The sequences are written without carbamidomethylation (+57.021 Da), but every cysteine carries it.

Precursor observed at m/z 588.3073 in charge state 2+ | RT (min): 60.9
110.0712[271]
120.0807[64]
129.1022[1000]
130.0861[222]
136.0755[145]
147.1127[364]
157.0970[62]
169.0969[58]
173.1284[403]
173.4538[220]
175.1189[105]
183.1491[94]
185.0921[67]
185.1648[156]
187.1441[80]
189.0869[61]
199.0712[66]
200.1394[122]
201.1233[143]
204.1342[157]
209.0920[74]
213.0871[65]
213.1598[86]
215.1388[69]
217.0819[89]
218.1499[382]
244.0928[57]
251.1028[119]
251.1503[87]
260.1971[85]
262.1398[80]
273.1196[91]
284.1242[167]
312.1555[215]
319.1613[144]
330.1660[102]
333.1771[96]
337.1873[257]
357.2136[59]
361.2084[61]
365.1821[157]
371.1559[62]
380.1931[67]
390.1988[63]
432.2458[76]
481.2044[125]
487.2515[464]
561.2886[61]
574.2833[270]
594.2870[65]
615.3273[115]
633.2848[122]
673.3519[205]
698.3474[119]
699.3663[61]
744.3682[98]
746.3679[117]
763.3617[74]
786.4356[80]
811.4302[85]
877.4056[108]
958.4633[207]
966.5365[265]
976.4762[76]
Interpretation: (-17.03)-QPGVLHEVDAK - confident
Modified residues: cyclisation to pyroglutamate on the N-terminus
Formula: C52H82N14O17
Monoisotopic mass: 1174.5982 Da
Error: +1.5 ppm
Backbone bonds with an ion: 8 of 10
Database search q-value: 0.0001
Protein: Electron transfer flavoprotein (CJ209_02055, A0A133NFQ9)
Neutral mass: 1174.600 Da
Residues the ladder does not order: Q1-P2, G3-V4
Marked peaks: [(110.0712, "imm. H"), (129.1022, "y1-H2O+"), (130.0861, "y1-NH3+"), (147.1127, "y1+"), (200.1394, "y2-H2O+"), (201.1233, "y2-NH3+"), (209.0920, "b2+"), (218.1499, "y2+"), (333.1771, "y3+"), (337.1873, "a4+"), (365.1821, "b4+"), (380.1931, "int(LHE)"), (432.2458, "y4+"), (481.2044, "int(HEVD)"), (561.2886, "y5+"), (615.3273, "b6+"), (698.3474, "y6+"), (744.3682, "b7+"), (811.4302, "y7+"), (958.4633, "b9+")]
Another precursor seems to contribute: KIDYNENVIVSPADGK (3+, m/z 587.97): y2+ 204.1342, y3+ 319.1613, b3+ 357.2136, y4+ 390.1988, y5+ 487.2515, y6+ 574.2833, y7+ 673.3519, b6+ 763.3617, y8+ 786.4356, b7+ 877.4056, b8+ 976.4762

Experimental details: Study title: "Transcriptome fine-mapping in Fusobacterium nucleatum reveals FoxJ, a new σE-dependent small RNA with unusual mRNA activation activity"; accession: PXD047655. Sample: Fusobacterium nucleatum subsp. nucleatum ATCC 23726. Sample details: strain: ATCC 23726; material: cells; genome: NZ_CP028109.1. Protease for the digest: trypsin. For these measurements the instrument was Orbitrap Fusion and fragmentation was done by HCD.